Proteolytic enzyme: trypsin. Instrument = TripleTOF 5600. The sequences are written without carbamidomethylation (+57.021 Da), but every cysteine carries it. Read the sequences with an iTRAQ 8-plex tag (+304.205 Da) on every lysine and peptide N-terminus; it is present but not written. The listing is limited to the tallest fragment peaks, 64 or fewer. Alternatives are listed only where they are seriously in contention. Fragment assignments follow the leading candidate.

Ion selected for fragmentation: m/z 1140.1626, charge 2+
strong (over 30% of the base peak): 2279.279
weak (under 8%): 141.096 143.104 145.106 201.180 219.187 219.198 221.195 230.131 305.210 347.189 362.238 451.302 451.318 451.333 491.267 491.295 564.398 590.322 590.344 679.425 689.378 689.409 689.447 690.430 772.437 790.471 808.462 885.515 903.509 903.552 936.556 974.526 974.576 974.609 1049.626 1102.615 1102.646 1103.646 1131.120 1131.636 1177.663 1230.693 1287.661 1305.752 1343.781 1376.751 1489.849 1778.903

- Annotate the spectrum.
  y1 +K at 451.318, y2 +L at 564.398, y3 +D at 679.425, y4 +E at 808.462, y6 +LQ at 1049.626, y7 +Q at 1177.663, y8 +Q at 1305.752, y9 +A at 1376.751, y10 +L at 1489.849, b1 +G at 362.238, b2 +E at 491.267, b3 +V at 590.344, b4 +V at 689.409, b5 +T at 790.471, b6 +L at 903.552, b7 +A at 974.576, b8 +Q at 1102.646, b9 +Q at 1230.693, b10 +L at 1343.781, b5-H2O at 772.437, precursor-NH3++ at 1131.636, cleaved tag at 305.210

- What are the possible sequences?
  1) GEVVTLAQQLQEDLK (prob. 0.99)